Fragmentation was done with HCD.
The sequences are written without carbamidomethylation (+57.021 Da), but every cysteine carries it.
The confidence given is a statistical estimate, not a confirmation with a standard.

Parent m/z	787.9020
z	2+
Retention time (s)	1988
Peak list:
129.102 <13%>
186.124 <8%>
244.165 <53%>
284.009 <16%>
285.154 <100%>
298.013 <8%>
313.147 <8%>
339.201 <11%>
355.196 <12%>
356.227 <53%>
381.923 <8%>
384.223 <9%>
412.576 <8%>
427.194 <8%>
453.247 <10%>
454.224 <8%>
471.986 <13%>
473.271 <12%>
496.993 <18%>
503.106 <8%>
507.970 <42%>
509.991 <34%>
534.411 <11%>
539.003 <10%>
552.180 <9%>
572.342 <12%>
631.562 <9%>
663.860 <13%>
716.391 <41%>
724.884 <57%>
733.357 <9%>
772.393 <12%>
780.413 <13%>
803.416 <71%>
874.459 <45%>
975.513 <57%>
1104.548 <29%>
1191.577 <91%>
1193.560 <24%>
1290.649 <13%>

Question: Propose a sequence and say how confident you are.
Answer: LGNVSETASGSVTQPK, probability 99%

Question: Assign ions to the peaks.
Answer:
* 285.15 = b3
* 1191.58 = y12
* 803.42 = y8
* 975.51 = y10
* 356.23 = a4
* 244.17 = y2
* 874.46 = y9
* 716.39 = y7
* 1104.55 = y11
* 129.10 = y1-18
* 1290.65 = y13
* 355.20 = y3-17
* 473.27 = y4
* 572.34 = y5
* 453.25 = b5-18
* 384.22 = b4
* 454.22 = b5-17

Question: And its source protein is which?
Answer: CD2-associated protein (CD2AP, Q9Y5K6), residues 194 to 209.

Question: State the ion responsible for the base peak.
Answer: Ion: b3. m/z: 285.154. Corresponds to the first 3 residues (LGN), charge 1+.

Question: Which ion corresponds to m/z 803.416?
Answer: What appears at m/z 803.416 is y8, namely the last 8 residues (SGSVTQPK), charge 1+.